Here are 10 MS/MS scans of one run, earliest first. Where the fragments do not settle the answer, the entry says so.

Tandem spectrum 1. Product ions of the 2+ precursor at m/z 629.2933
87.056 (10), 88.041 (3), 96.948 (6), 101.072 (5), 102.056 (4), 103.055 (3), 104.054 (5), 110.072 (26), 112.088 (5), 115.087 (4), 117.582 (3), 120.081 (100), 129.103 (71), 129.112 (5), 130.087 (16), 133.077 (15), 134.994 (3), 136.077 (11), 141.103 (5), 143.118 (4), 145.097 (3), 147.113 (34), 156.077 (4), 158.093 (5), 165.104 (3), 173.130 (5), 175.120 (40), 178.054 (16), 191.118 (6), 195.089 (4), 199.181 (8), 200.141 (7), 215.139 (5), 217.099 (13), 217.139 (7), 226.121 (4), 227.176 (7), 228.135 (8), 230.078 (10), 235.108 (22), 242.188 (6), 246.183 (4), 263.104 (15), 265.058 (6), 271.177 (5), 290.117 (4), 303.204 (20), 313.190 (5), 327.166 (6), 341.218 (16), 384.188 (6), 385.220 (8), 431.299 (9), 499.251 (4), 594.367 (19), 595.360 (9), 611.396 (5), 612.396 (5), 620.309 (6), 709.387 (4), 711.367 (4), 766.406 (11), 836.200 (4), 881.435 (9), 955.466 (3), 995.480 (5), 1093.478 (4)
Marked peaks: y1 (147.11) | y2 (246.18) | y3 (303.20) | y4 (431.30) | y5 (594.37) | y6 (709.39) | y7 (766.41) | y8 (881.44) | y9 (995.48) | b2 (263.10) | y1-H2O (129.10) | y1-NH3 (130.09) | b10-H2O (1093.48) | a2 (235.11) | Imm-N (87.06) | Imm-D (88.04) | Imm-F (120.08) | Imm-Y (136.08)
Proposed peptide: FDNDGN(+0.98)YKGVK (confidence 99%)

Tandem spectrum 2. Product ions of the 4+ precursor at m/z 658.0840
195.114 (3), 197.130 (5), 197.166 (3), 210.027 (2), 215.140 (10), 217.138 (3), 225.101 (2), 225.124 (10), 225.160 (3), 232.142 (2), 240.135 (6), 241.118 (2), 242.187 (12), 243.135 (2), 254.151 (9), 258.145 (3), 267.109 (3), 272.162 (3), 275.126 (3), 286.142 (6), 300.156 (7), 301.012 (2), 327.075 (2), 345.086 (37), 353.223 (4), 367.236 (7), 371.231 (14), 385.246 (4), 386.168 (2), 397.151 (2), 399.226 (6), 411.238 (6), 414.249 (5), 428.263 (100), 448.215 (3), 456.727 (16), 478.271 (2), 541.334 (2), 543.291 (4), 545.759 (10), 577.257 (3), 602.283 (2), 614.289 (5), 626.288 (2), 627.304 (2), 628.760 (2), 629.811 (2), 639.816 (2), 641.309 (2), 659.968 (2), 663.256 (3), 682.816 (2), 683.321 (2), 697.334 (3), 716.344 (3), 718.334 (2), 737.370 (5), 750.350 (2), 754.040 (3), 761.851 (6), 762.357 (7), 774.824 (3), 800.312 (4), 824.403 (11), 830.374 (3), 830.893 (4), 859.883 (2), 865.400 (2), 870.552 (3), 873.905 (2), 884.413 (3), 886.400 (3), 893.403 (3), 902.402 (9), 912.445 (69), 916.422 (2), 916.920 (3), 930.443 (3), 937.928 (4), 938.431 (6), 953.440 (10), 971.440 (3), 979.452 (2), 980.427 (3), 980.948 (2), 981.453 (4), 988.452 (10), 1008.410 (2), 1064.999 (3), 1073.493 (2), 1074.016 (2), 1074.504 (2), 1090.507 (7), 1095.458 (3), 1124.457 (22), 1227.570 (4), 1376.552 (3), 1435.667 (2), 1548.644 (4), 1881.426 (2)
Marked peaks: y4 (428.26) | y5 (543.29) | y7 (737.37) | y8 (824.40) | y9 (953.44) | y10 (1090.51) | y10++ (545.76) | y11 (1227.57) | y11++ (614.29) | y12++ (682.82) | y13 (1435.67) | y13++ (718.33) | y14++ (761.85) | y15++ (830.37) | y16++ (873.91) | y17++ (902.40) | y18++ (937.93) | y19++ (988.45) | y21++ (1073.49) | y24++++ (629.81) | b2 (242.19) | b3 (371.23) | b5 (541.33) | y4-NH3 (411.24) | y17-H2O++ (893.40) | y19-H2O++ (979.45) | y21-NH3++ (1065.00) | b2-NH3 (225.16) | b3-H2O (353.22) | internal PAA (240.14) | internal GIT-H2O (254.15) | internal GIT (272.16) | internal ELG (300.16) | internal LGIT (385.25) | internal SGHD (397.15) | y12++ 13C (683.32) | y14++ 13C (762.36) | y18++ 13C (938.43)
Proposed peptide: LKELGITAGSHSAHHHESGHDPAAR(+14.02) (confidence 80%) or none of these (confidence 20%)

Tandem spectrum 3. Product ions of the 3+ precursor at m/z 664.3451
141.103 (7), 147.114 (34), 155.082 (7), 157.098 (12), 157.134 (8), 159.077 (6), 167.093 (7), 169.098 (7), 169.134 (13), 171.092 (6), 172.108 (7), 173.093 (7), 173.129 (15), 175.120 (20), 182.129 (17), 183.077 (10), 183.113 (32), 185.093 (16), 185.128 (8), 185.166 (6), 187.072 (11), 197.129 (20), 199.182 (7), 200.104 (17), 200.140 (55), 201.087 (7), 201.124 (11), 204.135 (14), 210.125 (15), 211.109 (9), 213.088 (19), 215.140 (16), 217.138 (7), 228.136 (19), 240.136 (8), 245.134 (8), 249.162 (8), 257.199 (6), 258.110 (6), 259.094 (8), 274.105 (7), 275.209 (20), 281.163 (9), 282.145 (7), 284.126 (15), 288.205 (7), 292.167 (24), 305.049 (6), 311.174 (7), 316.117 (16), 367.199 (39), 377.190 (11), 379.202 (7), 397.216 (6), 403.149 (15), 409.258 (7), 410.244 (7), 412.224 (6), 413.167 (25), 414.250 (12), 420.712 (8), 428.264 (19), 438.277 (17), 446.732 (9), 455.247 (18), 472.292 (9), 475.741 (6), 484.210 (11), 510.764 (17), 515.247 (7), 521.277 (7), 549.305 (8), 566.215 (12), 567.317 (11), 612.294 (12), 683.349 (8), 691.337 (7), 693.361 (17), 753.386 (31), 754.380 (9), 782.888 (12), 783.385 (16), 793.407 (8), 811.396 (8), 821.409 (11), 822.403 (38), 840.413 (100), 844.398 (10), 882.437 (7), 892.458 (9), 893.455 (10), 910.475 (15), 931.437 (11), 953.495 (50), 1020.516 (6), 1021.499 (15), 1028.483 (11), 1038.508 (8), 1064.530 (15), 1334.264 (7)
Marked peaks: y1 (147.11) | y2 (275.21) | y3 (438.28) | y4 (567.32) | y6 (753.39) | y6++ (377.19) | y7 (840.41) | y7++ (420.71) | y8 (953.50) | y14++ (782.89) | y16++ (882.44) | b2 (228.14) | b9 (910.48) | b10 (1038.51) | y2-H2O (257.20) | y4-H2O (549.31) | y9-NH3 (1064.53) | b2-H2O (210.13) | b2-NH3 (211.11) | b3-H2O (281.16) | b3-NH3 (282.15) | b4-H2O (409.26) | b4-NH3 (410.24) | b6-H2O++ (311.17) | b7-NH3 (693.36) | b8-H2O (821.41) | b8-NH3 (822.40) | b9-H2O (892.46) | b9-NH3 (893.46) | b9-H2O++ (446.73) | b10-H2O (1020.52) | b10-NH3 (1021.50) | b10-H2O++ (510.76) | a2 (200.14) | internal N(+0.98)A-CO (159.08) | internal AQ-CO (172.11) | internal AE-CO (173.09) | internal LS-CO (173.13) | internal AE-H2O (183.08) | internal LS-H2O (183.11) | internal PN(+0.98)-CO (185.09) | internal N(+0.98)A (187.07) | internal AQ (200.10) | internal AE (201.09) | internal LS (201.12) | internal PN(+0.98) (213.09) | internal EE (259.09) | internal SGE (274.11) | internal PN(+0.98)A (284.13) | internal YK (292.17) | internal N(+0.98)AE (316.12) | internal SGEE (403.15) | internal AKPN(+0.98) (412.22) | internal PN(+0.98)AE (413.17) | internal PN(+0.98)AEA (484.21) | y14++ 13C (783.39)
Proposed peptide: QVAKPN(+0.98)AEAQLSGEEYKK (confidence 98%)

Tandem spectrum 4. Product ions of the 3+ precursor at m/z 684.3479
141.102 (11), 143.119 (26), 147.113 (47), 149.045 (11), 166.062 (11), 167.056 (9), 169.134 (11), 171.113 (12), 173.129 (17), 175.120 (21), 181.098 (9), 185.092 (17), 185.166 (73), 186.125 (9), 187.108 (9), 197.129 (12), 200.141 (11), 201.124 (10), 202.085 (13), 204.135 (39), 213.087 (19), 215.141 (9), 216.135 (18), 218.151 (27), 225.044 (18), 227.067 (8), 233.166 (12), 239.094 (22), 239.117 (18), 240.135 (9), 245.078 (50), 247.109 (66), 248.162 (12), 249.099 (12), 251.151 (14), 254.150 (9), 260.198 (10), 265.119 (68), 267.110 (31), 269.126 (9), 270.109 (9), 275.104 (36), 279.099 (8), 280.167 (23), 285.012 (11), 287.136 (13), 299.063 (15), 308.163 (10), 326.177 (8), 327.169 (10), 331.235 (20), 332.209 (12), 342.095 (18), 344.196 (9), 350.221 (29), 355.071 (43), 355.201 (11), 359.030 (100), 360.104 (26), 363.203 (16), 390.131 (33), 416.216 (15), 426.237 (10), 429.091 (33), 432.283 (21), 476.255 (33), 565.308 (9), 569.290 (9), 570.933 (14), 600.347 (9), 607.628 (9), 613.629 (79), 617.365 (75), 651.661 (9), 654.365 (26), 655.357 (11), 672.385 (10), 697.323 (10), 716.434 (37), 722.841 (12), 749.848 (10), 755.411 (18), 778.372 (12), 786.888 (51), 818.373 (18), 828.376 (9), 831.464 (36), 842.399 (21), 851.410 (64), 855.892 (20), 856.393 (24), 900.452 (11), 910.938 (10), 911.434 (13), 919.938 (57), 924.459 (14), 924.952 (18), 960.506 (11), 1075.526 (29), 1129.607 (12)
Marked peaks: y1 (147.11) | y2 (204.14) | y8 (900.45) | y14++ (786.89) | y15++ (851.41) | y16++ (919.94) | y16+++ (613.63) | b3 (350.22) | b4++ (240.14) | b6++ (327.17) | b16++ (924.46) | y2-H2O (186.13) | y2-NH3 (187.11) | y14-NH3++ (778.37) | y15-H2O++ (842.40) | y16-H2O++ (910.94) | y16-NH3++ (911.43) | b3-H2O (332.21) | a2 (185.17)
Proposed peptide: VIHESSNLRDVVYTPDGK and a sodium ion in place of a proton (+21.982 Da), position not fixed by the fragments (confidence 40%) or none of these (confidence 60%)

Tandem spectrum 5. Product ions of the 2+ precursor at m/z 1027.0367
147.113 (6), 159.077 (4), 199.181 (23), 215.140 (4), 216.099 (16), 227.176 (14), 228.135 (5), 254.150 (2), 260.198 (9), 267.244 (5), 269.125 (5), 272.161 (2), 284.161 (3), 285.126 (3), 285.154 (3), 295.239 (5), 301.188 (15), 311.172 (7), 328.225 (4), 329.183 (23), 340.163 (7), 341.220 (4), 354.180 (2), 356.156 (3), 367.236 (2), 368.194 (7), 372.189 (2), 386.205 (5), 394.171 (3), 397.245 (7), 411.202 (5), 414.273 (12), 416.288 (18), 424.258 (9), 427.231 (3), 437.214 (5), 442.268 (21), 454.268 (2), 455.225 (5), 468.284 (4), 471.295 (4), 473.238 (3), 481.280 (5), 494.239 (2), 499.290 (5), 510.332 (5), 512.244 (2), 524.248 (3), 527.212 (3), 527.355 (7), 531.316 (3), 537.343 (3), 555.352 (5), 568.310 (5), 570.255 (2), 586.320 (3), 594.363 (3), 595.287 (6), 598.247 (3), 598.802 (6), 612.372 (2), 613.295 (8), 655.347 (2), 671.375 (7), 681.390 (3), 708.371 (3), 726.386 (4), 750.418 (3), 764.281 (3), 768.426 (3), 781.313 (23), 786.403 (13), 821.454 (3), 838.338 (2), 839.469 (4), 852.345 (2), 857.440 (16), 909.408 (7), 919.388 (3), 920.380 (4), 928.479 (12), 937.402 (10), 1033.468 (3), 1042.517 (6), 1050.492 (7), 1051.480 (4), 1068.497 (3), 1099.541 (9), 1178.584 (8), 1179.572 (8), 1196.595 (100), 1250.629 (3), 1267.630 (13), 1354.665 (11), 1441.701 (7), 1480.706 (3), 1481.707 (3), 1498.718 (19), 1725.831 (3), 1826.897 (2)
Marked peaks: y1 (147.11) | y2 (260.20) | y4 (416.29) | y5 (531.32) | y8 (786.40) | y9 (857.44) | y10 (928.48) | y11 (1042.52) | y12 (1099.54) | y13 (1196.60) | y13++ (598.80) | y14 (1267.63) | y15 (1354.67) | y16 (1441.70) | y17 (1498.72) | y21 (1826.90) | b2 (227.18) | b3 (328.23) | b5 (442.27) | b6 (555.35) | b7 (612.37) | y7-H2O (671.38) | y13-H2O (1178.58) | y13-NH3 (1179.57) | y17-H2O (1480.71) | b4-H2O (367.24) | b5-H2O (424.26) | b6-H2O (537.34) | b7-H2O (594.36) | b8-H2O (681.39) | b9-H2O (768.43) | b10-H2O (839.47) | a2 (199.18) | a5 (414.27) | a6 (527.36) | internal TG (159.08) | internal IT (215.14) | internal TGG (216.10) | internal GGL (228.14) | internal ITG-H2O (254.15) | internal PGN (269.13) | internal ITG (272.16) | internal ITGG (329.18) | internal APGN (340.16) | internal PGNAA (411.20) | y17-H2O 13C (1481.71)
Proposed peptide: LITGGLGSSAPGNAAN(-17.03)GTDGVLK (confidence 75%) or none of these (confidence 25%)

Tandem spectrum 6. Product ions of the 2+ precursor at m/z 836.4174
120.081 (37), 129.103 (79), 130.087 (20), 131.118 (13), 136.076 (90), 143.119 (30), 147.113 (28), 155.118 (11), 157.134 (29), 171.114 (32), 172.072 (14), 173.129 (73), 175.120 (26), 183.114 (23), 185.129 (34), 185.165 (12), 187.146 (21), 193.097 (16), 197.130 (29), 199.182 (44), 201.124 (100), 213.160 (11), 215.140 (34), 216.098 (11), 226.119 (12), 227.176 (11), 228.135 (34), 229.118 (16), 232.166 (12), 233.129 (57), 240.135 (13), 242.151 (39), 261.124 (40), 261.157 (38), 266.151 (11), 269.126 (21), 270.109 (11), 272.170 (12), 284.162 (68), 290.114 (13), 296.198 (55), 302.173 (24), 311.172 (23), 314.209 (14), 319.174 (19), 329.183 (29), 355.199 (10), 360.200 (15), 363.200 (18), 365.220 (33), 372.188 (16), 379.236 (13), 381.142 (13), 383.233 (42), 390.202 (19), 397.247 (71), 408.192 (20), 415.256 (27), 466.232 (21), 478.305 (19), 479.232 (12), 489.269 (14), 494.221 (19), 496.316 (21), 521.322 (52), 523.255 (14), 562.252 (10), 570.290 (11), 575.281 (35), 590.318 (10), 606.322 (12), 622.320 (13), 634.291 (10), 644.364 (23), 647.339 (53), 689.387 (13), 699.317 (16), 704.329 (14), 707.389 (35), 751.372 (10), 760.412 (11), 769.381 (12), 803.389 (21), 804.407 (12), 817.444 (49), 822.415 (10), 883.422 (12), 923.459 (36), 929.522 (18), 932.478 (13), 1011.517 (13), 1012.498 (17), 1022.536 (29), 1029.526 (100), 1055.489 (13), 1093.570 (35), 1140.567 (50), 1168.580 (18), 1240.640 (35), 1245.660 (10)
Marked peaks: y1 (175.12) | y4 (521.32) | y6 (707.39) | y7 (822.42) | y8 (923.46) | y9 (1022.54) | y10 (1093.57) | y11 (1240.64) | b2 (172.07) | b3 (269.13) | y7-H2O (804.41) | Imm-F (120.08) | Imm-Y (136.08)
Proposed peptide: GNPYFAVTDADGK(+14.02)FR (confidence 70%) or none of these (confidence 30%)

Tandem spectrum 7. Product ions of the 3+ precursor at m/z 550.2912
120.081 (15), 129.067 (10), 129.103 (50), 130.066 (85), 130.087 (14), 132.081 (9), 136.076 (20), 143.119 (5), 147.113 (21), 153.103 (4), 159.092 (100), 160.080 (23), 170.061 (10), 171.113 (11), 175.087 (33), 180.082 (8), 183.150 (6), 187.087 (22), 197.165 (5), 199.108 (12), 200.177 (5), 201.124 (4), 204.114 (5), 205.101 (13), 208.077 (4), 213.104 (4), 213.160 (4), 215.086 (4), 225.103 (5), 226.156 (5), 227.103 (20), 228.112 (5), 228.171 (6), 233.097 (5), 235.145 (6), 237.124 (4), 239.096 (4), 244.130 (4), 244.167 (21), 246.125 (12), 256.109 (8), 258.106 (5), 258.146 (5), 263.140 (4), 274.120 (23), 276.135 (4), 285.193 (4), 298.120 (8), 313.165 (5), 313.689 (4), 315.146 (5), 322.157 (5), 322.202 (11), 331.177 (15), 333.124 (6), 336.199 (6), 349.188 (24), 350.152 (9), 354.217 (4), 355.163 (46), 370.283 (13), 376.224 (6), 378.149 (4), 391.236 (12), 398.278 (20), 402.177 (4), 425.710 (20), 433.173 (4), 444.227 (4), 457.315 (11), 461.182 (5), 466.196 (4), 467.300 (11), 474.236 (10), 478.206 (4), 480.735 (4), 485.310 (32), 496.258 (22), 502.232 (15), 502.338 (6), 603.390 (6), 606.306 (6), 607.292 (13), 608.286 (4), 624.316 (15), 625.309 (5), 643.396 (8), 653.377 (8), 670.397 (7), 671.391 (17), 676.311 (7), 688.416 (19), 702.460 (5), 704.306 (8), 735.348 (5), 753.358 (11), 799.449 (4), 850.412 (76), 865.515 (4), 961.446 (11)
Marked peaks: y1 (147.11) | y2 (349.19) | y3 (496.26) | y4 (624.32) | y5 (753.36) | y6 (850.41) | y6++ (425.71) | b2 (228.17) | b3 (285.19) | b4 (398.28) | b5 (485.31) | b6 (671.39) | b6++ (336.20) | b7 (799.45) | y1-H2O (129.10) | y1-NH3 (130.09) | y2-H2O (331.18) | y4-H2O (606.31) | y4-NH3 (607.29) | y5-H2O (735.35) | y7-NH3 (961.45) | y7-H2O++ (480.74) | b5-H2O (467.30) | b6-H2O (653.38) | a2 (200.18) | a4 (370.28) | a5 (457.32) | a6 (643.40) | internal GIS (258.15) | internal QPE (355.16) | internal SWQ (402.18) | internal GISW (444.23) | internal PEQF (502.23) | internal PEQFW(+15.99) (704.31) | Imm-F (120.08) | Imm-W (159.09)
Proposed peptide: KVGISWQPEQFW(+15.99)K (confidence 90%)

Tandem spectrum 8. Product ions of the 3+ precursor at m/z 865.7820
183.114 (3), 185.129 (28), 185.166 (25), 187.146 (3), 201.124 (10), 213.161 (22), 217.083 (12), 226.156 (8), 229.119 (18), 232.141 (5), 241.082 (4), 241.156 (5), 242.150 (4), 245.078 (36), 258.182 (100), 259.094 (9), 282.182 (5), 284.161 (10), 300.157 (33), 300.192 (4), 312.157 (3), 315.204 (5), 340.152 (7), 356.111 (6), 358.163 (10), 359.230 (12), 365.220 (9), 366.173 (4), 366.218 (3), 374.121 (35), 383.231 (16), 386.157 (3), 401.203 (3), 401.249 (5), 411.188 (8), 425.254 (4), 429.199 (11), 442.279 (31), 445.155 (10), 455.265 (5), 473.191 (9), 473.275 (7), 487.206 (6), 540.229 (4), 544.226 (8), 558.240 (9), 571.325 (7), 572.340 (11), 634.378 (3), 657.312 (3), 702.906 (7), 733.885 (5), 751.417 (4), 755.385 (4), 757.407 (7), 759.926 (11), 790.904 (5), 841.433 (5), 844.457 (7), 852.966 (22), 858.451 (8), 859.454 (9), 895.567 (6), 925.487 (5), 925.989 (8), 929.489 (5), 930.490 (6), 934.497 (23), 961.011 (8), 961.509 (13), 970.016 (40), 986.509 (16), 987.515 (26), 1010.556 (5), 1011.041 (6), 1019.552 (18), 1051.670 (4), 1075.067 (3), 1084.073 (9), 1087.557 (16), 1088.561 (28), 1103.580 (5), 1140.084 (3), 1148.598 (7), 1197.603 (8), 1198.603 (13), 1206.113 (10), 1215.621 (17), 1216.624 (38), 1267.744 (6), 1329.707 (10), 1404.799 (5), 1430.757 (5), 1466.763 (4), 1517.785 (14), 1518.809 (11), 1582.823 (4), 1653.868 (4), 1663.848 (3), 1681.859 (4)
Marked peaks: no assignments
Proposed peptide: not identified

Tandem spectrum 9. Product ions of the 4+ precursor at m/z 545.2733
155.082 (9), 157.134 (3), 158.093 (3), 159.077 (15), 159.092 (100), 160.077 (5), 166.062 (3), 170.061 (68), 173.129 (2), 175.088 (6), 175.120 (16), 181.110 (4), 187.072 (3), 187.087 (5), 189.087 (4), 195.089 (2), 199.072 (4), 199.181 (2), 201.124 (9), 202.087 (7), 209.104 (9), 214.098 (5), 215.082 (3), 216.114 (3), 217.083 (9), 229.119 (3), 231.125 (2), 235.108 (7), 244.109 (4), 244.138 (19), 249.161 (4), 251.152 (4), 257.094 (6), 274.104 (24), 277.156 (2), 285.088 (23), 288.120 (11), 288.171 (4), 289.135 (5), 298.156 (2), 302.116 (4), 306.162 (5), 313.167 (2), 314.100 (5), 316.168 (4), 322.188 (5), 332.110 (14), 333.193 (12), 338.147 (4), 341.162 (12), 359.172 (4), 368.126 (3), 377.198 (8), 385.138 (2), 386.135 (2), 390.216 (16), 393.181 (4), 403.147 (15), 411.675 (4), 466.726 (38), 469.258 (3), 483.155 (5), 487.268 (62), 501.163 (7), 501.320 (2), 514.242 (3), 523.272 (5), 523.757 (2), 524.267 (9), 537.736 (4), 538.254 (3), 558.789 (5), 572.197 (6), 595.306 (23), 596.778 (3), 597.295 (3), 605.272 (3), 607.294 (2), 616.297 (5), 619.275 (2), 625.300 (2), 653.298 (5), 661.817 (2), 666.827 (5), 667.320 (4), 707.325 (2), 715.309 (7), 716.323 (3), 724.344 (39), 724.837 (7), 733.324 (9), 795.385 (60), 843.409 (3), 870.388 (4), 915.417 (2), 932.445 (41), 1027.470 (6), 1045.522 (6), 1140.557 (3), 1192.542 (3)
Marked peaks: y2 (333.19) | y3 (390.22) | y4 (487.27) | y4++ (244.14) | b2 (159.08) | b3 (274.10) | b9++ (537.74) | b10++ (619.28) | b12++ (733.32) | y2-NH3 (316.17) | y4-H2O (469.26) | b7-H2O (870.39) | internal PGW (341.16) | Imm-W (159.09)
Proposed peptide: SADFW(+15.99)KHGEYLDLLPGWK (confidence 35%) or none of these (confidence 65%)

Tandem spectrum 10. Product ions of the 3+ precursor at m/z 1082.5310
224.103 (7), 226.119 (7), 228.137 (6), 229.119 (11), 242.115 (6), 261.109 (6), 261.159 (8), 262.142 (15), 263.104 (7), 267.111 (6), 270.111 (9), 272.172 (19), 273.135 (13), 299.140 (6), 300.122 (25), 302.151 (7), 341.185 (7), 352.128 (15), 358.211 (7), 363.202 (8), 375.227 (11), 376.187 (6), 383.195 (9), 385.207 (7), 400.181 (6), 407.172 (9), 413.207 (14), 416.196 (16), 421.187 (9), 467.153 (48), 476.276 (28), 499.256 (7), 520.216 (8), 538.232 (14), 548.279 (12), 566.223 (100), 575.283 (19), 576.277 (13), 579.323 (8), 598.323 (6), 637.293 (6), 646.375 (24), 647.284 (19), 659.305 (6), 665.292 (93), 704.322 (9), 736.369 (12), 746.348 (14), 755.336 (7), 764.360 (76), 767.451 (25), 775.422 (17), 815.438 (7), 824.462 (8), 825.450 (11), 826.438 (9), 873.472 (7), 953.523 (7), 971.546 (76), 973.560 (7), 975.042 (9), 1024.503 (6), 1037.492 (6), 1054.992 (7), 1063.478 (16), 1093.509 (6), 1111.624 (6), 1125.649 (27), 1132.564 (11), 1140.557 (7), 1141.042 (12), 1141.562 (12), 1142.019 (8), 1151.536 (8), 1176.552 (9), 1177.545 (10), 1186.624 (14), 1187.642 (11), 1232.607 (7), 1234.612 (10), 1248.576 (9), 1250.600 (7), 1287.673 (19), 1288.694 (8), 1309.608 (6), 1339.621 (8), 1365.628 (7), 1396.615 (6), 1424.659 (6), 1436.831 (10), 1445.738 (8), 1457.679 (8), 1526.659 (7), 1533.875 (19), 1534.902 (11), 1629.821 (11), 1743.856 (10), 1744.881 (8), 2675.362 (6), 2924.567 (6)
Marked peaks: y2 (262.14) | y3 (375.23) | y4 (476.28) | y6 (646.38) | y7 (775.42) | y9 (971.55) | y11 (1186.62) | y12 (1287.67) | y14 (1445.74) | y16 (1629.82) | y18 (1743.86) | b3 (352.13) | b4 (467.15) | b5 (566.22) | b6 (665.29) | b7 (764.36) | b10 (1063.48) | b11 (1176.55) | b12 (1339.62) | y9-H2O (953.52) | y22-H2O++ (1140.56) | y22-NH3++ (1141.04) | y24-H2O++ (1232.61) | b6-H2O (647.28) | b7-H2O (746.35) | b23-H2O++ (1177.55) | a6 (637.29) | a7 (736.37) | internal GPS-H2O (224.10) | internal QP (226.12) | internal DI (229.12) | internal GPS (242.12) | internal PSD (300.12) | internal PVEG (383.20) | internal PSDI (413.21)
Proposed peptide: (+27.99)-HGEDVVVPSDIYYGGPSGTTSQPVEGLTLDK (confidence 90%)

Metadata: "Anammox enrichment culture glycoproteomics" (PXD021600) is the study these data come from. Species listed for the study: Candidatus Kuenenia stuttgartensis and Candidatus Brocadia sapporoensis. Sample details: material: enrichment culture biomass. Protease used: trypsin. The fragmentation method was HCD, and the measurements were made on Q Exactive.